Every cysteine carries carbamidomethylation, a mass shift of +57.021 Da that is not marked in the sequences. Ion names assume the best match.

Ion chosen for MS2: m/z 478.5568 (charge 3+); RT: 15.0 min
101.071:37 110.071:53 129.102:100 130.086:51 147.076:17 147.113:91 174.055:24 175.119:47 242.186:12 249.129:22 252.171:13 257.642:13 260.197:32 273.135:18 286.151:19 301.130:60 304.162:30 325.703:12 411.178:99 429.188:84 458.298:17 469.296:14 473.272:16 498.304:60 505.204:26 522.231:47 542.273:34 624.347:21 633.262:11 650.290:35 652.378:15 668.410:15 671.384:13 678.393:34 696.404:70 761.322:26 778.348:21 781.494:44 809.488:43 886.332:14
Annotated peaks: y1 = 175.119 | y2 = 304.162 | y3 = 522.231 | y4 = 650.290 | y5 = 778.348 | b2 = 301.130 | b3 = 429.188 | b4 = 542.273 | y2-H2O = 286.151 | y3-NH3 = 505.204 | y4-NH3 = 633.262 | y5-NH3 = 761.322 | b3-H2O = 411.178 | a2 = 273.135 | imm. Q = 101.071 | imm. H = 110.071
Potential peptides:
* HYQINQQW(+31.99)ER (prob. 90%)
Mods: dioxidation on W8; Formula: C62H88N20O20; Precursor mass error: +0.1 ppm; Backbone bonds with an ion: 8 of 9; Protein match: Fibronectin (Fn1, P11276); Protein positions: 59-68; Species: Mus musculus; Neutral mass: 1432.649 Da; Residues whose order the peaks leave open: H1-Y2

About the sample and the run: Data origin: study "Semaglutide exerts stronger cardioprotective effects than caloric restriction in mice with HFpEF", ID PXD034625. The origin of the sample is Mus musculus. Proteolysis was carried out with trypsin. The method of fragmentation was HCD.